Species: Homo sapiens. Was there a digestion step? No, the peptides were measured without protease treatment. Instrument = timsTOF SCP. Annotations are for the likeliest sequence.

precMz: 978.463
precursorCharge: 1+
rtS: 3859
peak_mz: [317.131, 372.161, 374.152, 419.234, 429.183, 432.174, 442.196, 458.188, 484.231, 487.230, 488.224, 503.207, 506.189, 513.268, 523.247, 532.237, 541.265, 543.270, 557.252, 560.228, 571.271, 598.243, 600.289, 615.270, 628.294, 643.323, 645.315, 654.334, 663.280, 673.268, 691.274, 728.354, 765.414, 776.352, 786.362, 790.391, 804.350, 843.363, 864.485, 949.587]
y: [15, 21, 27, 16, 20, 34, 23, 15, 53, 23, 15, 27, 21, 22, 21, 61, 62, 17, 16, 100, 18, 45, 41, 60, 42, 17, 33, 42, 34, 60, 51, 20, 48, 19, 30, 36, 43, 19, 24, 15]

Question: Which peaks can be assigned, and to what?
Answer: 317.13 internal-GGAM, 372.16 internal-WGGA, 419.23 y4, 432.17 b4, 532.24 a6, 560.23 b6, 663.28 a7, 673.27 b7-H2O, 691.27 b7, 776.35 a8, 786.36 b8-H2O, 790.39 y8, 804.35 b8, 843.36 b9-H2O

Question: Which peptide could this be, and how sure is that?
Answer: GMWGGAMLGV 0.99

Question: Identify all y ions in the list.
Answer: y4 and y8.

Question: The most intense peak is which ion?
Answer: m/z: 560.228 | Ion: b6 | Description: the first 6 residues (GMWGGA), charge 1+

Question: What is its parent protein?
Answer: Transmembrane protein 276 (TMEM276, P0DTL5), residues 139 to 148.